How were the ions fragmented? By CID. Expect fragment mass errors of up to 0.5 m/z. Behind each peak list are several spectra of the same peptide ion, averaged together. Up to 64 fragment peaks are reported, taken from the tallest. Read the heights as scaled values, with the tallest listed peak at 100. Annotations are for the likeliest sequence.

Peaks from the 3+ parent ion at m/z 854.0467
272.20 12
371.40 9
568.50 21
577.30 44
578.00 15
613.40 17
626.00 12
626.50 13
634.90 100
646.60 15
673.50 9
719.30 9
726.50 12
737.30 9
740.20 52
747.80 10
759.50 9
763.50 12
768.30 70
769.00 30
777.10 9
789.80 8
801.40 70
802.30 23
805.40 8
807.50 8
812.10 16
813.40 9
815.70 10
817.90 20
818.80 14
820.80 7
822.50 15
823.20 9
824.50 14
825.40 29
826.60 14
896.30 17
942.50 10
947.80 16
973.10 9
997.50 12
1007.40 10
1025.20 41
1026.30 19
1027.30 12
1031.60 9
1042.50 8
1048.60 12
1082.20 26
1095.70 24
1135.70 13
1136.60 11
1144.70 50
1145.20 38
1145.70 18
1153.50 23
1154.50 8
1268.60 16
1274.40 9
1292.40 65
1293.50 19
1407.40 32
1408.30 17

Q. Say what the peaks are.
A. {"272.20": "y2 +PR", "613.40": "y5 +NQV", "726.50": "y6 +I", "942.50": "y8 +TD", "1153.50": "y10 +PN", "577.30": "y10++", "1268.60": "y11 +D", "634.90": "y11++", "740.20": "y13++ +PI", "947.80": "y17++", "896.30": "b7", "1025.20": "b8 +E", "1082.20": "b9 +G", "1292.40": "b11 +PI", "646.60": "b11++", "1407.40": "b12 +D", "1031.60": "b18++", "1095.70": "b19++ +Q", "1144.70": "b20++ +V", "1274.40": "b11-H2O", "768.30": "y14++ or b6", "1026.30": "b8 isotope", "1154.50": "y10 isotope", "1293.50": "b11 isotope", "1408.30": "b12 isotope"}

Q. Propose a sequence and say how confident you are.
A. FDDEC(+57.02)TQEGPIDPNTDINQVPR
Confidence in the match: confident, 99%

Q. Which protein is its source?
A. Glycylpeptide N-tetradecanoyltransferase (nmt1, O43010), residues 62 to 83.

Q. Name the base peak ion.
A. m/z 634.90, ion y11++, the last 11 residues (DPNTDINQVPR), charge 2+.